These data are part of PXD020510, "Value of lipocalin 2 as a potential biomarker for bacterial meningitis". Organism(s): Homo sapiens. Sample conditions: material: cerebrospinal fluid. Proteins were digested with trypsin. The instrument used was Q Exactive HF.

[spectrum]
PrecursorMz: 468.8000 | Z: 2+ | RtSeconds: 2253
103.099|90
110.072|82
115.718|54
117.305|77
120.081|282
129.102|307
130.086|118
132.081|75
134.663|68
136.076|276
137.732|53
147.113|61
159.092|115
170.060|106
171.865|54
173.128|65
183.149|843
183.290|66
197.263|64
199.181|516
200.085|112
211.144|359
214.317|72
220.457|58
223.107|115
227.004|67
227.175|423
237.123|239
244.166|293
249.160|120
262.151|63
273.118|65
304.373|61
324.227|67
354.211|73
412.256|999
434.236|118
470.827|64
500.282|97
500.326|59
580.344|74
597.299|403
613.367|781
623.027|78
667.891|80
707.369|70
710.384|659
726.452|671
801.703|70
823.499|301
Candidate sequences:
#1 IPLLQQPK [near certain]
Calculated monoisotopic mass: 935.5804 Da | Mass error: +5.4 ppm | Share of listed intensity explained: 59% | Cleavages seen: 6 of 7 | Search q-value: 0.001 | Protein match: Peptidyl-glycine alpha-amidating monooxygenase (PAM, P19021) | Organism: Homo sapiens
Peak assignments:
y1-18	129.102
y1-17	130.086
y1	147.113
a2	183.149
internal LL-28	199.181
b2	211.144
internal LL	227.175
y2	244.166
b3	324.227
y3-18	354.211
y7^2+	412.256
y4	500.282
internal PLLQQ	580.344
y5	613.367
y6	726.452
y7	823.499